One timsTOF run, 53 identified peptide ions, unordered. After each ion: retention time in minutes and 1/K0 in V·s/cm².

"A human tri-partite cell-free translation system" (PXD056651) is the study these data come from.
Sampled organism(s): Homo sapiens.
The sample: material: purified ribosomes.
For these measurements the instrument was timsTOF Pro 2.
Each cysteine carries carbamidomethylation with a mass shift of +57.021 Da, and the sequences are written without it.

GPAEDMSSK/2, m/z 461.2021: 11.0 min, 1/K0 0.755
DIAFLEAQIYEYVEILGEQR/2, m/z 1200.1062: 106.2 min, 1/K0 1.241
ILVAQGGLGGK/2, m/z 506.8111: 43.4 min, 1/K0 0.836
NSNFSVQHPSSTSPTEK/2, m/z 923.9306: 24.5 min, 1/K0 1.090
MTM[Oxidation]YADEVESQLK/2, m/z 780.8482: 56.1 min, 1/K0 1.028
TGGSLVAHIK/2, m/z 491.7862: 25.5 min, 1/K0 0.850
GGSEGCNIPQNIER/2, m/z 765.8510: 35.3 min, 1/K0 0.980
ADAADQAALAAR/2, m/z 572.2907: 27.1 min, 1/K0 0.865
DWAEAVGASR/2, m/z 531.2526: 46.6 min, 1/K0 0.817
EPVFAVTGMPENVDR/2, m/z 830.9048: 74.6 min, 1/K0 1.026
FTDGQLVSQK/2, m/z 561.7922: 32.8 min, 1/K0 0.875
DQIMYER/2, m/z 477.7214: 28.7 min, 1/K0 0.809
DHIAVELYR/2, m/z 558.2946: 47.1 min, 1/K0 0.871
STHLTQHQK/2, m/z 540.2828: 2.7 min, 1/K0 0.847
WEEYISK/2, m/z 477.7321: 39.3 min, 1/K0 0.837
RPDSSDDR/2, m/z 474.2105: 1.0 min, 1/K0 0.781
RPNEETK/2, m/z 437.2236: 0.6 min, 1/K0 0.766
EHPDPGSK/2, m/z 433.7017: 7.4 min, 1/K0 0.748
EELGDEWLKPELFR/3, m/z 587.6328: 88.1 min, 1/K0 0.878
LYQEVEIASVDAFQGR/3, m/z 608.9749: 80.0 min, 1/K0 0.903
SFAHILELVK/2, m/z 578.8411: 75.4 min, 1/K0 0.940
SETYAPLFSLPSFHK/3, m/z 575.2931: 89.1 min, 1/K0 0.883
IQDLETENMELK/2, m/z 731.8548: 55.1 min, 1/K0 0.994
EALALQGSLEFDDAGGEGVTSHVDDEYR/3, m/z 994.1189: 79.6 min, 1/K0 1.033
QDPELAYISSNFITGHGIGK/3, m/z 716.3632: 87.4 min, 1/K0 0.981
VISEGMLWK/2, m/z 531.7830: 65.3 min, 1/K0 0.836
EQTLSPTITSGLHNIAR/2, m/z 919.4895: 63.3 min, 1/K0 1.146
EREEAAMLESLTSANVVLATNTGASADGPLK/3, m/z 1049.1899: 96.1 min, 1/K0 1.087
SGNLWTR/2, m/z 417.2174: 31.1 min, 1/K0 0.751
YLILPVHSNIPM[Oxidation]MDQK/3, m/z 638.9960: 74.1 min, 1/K0 0.854
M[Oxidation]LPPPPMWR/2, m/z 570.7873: 67.8 min, 1/K0 0.846
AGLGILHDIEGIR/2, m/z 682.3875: 78.3 min, 1/K0 1.009
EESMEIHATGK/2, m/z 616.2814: 19.3 min, 1/K0 0.900
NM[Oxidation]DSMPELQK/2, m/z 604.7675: 33.6 min, 1/K0 0.874
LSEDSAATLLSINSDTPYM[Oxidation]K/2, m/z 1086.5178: 79.6 min, 1/K0 1.195
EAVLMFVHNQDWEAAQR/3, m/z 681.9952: 74.6 min, 1/K0 0.907
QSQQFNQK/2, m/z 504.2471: 9.3 min, 1/K0 0.824
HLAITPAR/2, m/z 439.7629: 21.6 min, 1/K0 0.797
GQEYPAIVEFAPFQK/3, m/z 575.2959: 93.5 min, 1/K0 0.866
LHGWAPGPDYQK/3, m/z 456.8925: 37.1 min, 1/K0 0.709
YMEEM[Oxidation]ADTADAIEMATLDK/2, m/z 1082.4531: 77.9 min, 1/K0 1.224
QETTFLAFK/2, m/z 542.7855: 66.8 min, 1/K0 0.889
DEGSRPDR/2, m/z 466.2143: 6.4 min, 1/K0 0.763
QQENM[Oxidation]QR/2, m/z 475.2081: 0.4 min, 1/K0 0.786
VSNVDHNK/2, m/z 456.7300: 2.6 min, 1/K0 0.775
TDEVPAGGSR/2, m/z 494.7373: 13.1 min, 1/K0 0.782
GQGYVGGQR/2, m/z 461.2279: 11.1 min, 1/K0 0.794
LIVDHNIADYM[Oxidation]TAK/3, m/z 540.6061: 51.0 min, 1/K0 0.804
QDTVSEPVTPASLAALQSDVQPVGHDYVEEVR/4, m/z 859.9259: 91.8 min, 1/K0 1.034
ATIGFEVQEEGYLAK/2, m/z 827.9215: 73.7 min, 1/K0 1.078
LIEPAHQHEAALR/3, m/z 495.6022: 22.8 min, 1/K0 0.855
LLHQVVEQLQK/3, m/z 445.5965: 46.0 min, 1/K0 0.739
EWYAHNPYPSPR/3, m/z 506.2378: 42.3 min, 1/K0 0.839